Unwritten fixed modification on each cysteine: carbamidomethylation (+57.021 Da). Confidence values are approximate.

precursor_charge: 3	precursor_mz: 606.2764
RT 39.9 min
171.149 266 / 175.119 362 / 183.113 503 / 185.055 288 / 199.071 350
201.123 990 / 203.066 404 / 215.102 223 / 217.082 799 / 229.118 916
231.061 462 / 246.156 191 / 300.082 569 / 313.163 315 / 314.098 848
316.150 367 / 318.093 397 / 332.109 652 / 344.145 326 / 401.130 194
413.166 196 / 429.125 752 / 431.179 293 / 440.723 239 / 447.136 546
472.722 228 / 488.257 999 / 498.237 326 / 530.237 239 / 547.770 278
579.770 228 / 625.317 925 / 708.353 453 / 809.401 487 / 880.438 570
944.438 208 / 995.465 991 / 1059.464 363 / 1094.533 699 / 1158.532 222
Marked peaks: 175.119 = y1, 246.156 = y2, 488.257 = y5, 625.317 = y6, 313.163 = y6^2, 472.722 = y9^2, 1059.464 = y10, 530.237 = y10^2, 1158.532 = y11, 579.770 = y11^2, 229.118 = b2, 344.145 = b3, 431.179 = b4, 708.353 = y7-CH4SO, 809.401 = y8-CH4SO, 880.438 = y9-CH4SO, 440.723 = y9-CH4SO^2, 995.465 = y10-CH4SO, 498.237 = y10-CH4SO^2, 1094.533 = y11-CH4SO, 547.770 = y11-CH4SO^2, 413.166 = b4-H2O, 201.123 = a2, 316.150 = a3, 300.082 = DDS-H2O internal, 314.098 = DSE-H2O internal, 318.093 = DDS internal, 332.109 = DSE internal, 447.136 = DDSE internal
Putative peptide: IDDSEVVDATM[Oxidation]HGNAAR
Confidence: firm
PTMs: oxidation on M11
Monoisotopic mass: 1815.8057 Da
Mass error: +0.9 ppm
Intensity explained: 76%
Bond coverage: 10 of 16
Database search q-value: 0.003

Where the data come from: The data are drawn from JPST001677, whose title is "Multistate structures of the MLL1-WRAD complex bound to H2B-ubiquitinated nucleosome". The sample is from Homo sapiens. Experimental condition: material: reconstituted MLL1-WRAD complex bound to H2B-ubiquitinated nucleosome; treatment: BS3 crosslinking. Peptides were produced with trypsin as the protease. Spectra were acquired on LTQ Orbitrap Elite.